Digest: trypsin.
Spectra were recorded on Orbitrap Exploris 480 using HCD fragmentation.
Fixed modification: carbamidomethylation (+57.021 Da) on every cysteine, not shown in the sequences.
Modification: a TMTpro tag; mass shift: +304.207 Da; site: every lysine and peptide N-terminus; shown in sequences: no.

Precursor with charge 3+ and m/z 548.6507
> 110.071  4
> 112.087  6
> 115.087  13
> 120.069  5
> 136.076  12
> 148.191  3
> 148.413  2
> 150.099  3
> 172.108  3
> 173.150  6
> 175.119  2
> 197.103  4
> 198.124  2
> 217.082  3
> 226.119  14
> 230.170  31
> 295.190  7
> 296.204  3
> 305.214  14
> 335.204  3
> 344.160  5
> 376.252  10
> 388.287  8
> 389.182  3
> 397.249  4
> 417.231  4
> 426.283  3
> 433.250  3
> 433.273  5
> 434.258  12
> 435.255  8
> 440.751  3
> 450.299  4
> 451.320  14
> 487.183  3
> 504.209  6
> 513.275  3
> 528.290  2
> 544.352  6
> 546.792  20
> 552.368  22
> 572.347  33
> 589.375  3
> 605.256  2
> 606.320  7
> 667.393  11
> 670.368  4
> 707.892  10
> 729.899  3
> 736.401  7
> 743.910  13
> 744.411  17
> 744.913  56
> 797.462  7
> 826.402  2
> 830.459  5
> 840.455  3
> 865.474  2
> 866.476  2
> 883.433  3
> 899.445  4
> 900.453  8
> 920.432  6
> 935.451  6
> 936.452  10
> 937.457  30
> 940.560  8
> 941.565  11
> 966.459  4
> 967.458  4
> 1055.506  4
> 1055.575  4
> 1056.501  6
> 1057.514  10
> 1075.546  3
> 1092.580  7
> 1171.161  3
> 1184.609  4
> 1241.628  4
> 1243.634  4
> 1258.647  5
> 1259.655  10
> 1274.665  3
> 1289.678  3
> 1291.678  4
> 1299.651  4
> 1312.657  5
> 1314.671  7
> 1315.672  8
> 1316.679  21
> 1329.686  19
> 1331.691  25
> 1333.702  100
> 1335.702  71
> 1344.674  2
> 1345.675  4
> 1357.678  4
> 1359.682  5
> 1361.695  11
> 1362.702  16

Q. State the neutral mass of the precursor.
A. 1642.930 Da, the result of (m/z minus 1.00728) times 3.

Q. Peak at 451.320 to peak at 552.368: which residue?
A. With a residue mass of 101.048, threonine (T) matches the gap of 101.048.

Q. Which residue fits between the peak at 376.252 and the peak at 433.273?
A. Subtraction gives 57.021, which matches the residue mass of glycine (G) (57.021).

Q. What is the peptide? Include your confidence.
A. AGRPQYDTK (confident)

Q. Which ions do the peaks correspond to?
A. 572.347 is b3-NH3, 552.368 is y2, 546.792 is b7^2, 305.214 is tag ion, 451.320 is y1, 136.076 is Imm-Y, 667.393 is y3, 376.252 is b1, 797.462 is b5-NH3, 1092.580 is b7, 295.190 is b3^2, 112.087 is Imm-R-NH3, 830.459 is y4, 433.273 is b2, 1055.575 is y6, 1075.546 is b7-NH3, 335.204 is b4-NH3^2, 589.375 is b3, 528.290 is y6^2

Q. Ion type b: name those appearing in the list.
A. b1, b2, b3 and b7.

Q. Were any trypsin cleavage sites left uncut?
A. The peptide contains none.

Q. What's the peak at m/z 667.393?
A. Assignment for m/z 667.393: y3, i.e. the last 3 residues (DTK), charge 1+.

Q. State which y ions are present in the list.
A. y1, y2, y3, y4 and y6.